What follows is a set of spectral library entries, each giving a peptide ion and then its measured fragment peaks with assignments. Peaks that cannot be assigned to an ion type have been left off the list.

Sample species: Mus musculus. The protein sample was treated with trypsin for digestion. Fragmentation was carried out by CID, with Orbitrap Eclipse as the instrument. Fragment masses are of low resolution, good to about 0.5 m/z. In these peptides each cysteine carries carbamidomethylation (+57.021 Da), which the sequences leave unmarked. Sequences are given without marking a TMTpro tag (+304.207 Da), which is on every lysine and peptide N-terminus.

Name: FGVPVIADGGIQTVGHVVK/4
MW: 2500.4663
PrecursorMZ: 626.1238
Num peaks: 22
353.35 24 b4++
422.54 29 y5++
451.47 100 y1+
459.56 71 b6++
495.11 36 b7++
529.33 14 y13+++
550.61 41 y2+
566.90 41 y14+++
586.68 24 y8++
608.41 60 b3+
671.69 27 y10++
700.22 69 y11++
757.47 61 y12++
780.80 17 b13++
793.01 60 y13++
804.58 40 b5+
805.56 14 b5+ isotope
821.29 37 b14-H2O++
849.57 33 y14++ or b15-H2O++
917.69 8 b6+
927.33 25 b16++
976.88 32 b17++
Certainty: very strong